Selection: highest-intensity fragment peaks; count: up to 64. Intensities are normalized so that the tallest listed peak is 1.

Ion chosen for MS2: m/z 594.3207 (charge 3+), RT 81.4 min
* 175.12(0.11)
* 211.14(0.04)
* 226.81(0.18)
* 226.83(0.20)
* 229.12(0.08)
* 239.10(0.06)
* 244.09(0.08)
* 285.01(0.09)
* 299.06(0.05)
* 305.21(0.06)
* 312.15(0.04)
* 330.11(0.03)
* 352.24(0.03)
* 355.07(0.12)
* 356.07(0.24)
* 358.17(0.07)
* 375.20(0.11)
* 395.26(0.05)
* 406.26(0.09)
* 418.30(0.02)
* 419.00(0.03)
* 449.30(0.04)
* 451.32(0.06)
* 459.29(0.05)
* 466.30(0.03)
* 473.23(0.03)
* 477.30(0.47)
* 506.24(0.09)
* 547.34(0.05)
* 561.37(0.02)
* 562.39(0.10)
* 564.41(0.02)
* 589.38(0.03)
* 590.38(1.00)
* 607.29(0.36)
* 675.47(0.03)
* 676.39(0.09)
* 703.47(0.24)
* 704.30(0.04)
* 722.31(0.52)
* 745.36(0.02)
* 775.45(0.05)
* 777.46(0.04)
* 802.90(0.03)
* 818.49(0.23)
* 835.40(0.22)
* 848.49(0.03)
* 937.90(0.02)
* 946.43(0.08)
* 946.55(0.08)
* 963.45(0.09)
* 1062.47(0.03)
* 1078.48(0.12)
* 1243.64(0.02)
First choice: [TMTpro]-TALIDQLDTMAER - 0.75
Measured neutral mass: 1779.940 Da
Labelled peaks:
- 590.38: b3+
- 722.31: y6+
- 477.30: b2+
- 607.29: y5+
- 703.47: b4+
- 818.49: b5+
- 835.40: y7+
- 1078.48: y9+
- 375.20: y3+
- 175.12: y1+
- 562.39: a3+
- 963.45: y8+
- 506.24: y4+
- 406.26: b1+
- 946.43: y8-NH3+
- 244.09: DQ internal
- 229.12: ID internal
- 946.55: b6+
- 358.17: y3-NH3+
- 305.21: cleaved tag
- 459.29: b2-H2O+
- 704.30: y6-H2O+
- 449.30: a2+
- 473.23: y8-H2O++
- 675.47: a4+

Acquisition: The peptides come from proteins digested with trypsin. The measurements were made on Orbitrap Fusion Lumos.